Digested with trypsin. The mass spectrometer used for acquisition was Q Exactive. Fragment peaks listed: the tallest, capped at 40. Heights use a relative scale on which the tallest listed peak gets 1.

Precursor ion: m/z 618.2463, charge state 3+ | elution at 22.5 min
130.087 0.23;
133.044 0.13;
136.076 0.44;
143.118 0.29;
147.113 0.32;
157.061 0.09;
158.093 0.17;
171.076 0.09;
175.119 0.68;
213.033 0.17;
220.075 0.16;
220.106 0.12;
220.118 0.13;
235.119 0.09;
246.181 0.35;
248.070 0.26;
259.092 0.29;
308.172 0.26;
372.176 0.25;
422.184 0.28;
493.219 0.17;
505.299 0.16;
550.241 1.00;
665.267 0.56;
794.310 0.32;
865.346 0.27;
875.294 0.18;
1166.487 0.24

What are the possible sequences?
SC(cam)AC(cam)AHGMLAEDGASC(cam)R 99%

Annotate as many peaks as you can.
133.044 is Imm-C(cam) | 158.093 is y1-NH3 | 175.119 is y1 | 220.075 is a2 | 248.070 is b2 | 422.184 is y3 | 493.219 is y4 | 550.241 is y5 | 665.267 is y6 | 794.310 is y7 | 865.346 is y8 | 875.294 is b8 | 1166.487 is y11